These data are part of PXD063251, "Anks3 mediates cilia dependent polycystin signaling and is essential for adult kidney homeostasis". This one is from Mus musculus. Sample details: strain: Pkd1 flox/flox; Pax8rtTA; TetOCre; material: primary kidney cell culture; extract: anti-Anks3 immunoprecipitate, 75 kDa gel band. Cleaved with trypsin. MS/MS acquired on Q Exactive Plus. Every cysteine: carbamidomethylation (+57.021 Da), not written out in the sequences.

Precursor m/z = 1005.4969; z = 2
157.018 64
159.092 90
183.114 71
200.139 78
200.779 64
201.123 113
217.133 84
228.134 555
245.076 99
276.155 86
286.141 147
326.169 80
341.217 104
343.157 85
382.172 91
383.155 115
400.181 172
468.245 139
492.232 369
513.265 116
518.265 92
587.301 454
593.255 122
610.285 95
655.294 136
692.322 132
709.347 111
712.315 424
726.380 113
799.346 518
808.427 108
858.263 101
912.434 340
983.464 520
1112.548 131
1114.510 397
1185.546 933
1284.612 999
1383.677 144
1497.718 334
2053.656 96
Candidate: GDLNLNVVAMALSGYTDEK [99%]
Calculated mass: 2008.9776 Da; Precursor error: +0.8 ppm; Protein match: GATOR2 complex protein MIOS (Mios, Q8VE19); Location: 550-568; Species: Mus musculus; Observed mass: 2008.979 Da; Order not shown by the fragments: G1-L3, T16-D17, E18-K19
Ion assignments: y_12 at 1284.612 | y_11 at 1185.546 | internal-LN at 228.134 | y_9 at 983.464 | y_7 at 799.346 | y_6 at 712.315 | y_10 at 1114.510 | y_4 at 492.232 | y_8 at 912.434 | y_14 at 1497.718 | b_4 at 400.181 | b_3 at 286.141 | y_13 at 1383.677 | y_5 at 655.294 | b_5 at 513.265 | b_4-NH3 at 383.155 | b_7 at 726.380 | internal-LS at 201.123 | b_7-NH3 at 709.347 | b_8-NH3 at 808.427 | internal-LNL at 341.217 | internal-DE at 245.076 | b_6-NH3 at 610.285 | b_4-H2O at 382.172 | y_2 at 276.155 | internal-LN-CO at 200.139 | internal-LS-H2O at 183.114